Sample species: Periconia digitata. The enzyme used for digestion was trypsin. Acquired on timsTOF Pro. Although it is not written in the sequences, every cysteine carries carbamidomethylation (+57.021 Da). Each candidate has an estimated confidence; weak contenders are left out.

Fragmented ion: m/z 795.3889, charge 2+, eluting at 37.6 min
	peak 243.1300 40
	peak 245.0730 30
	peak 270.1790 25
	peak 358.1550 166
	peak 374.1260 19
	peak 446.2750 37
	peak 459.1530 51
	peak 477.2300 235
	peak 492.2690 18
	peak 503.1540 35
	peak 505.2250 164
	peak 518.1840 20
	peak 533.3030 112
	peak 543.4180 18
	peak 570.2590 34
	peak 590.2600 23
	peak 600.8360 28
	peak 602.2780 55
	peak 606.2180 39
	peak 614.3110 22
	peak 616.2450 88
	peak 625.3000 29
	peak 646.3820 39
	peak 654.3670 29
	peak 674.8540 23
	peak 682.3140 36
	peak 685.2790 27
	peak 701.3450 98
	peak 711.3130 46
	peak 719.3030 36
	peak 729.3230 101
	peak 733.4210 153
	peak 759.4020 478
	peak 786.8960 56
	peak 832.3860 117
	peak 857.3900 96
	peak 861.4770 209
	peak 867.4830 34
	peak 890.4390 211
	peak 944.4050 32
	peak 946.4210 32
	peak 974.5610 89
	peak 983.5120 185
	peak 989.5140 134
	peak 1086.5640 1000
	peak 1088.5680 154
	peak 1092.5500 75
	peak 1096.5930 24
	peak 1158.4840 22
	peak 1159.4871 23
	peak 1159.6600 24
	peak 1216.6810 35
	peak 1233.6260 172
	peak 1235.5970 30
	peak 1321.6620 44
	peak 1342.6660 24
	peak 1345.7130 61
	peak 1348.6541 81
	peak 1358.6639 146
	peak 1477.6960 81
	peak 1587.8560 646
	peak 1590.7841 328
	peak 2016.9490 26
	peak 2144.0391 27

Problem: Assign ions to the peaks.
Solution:
446.2750 y4
533.3030 y5 +S
646.3820 y6 +L
733.4210 y7 +S
861.4770 y8 +Q
974.5610 y9 +L
1216.6810 y11 +EL
1345.7130 y12 +E
245.0730 b2 +DE
374.1260 b3 +E
503.1540 b4 +E
616.2450 b5 +L
729.3230 b6 +L
857.3900 b7 +Q
944.4050 b8 +S
711.3130 b6-H2O
786.8960 precursor-NH3²⁺

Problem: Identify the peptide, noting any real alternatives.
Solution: DEEELLQSLSGTIR
Est. probability: 0.90
Further peaks fit a co-eluting peptide: IEDFPVMPCEILK (2+, m/z 795.90): b4 505.2250, b5 602.2780, b6 701.3450, y6 759.4020, b7 832.3860, y8 989.5140, y9 1086.5640, y10 1233.6260, y11 1348.6541, y12 1477.6960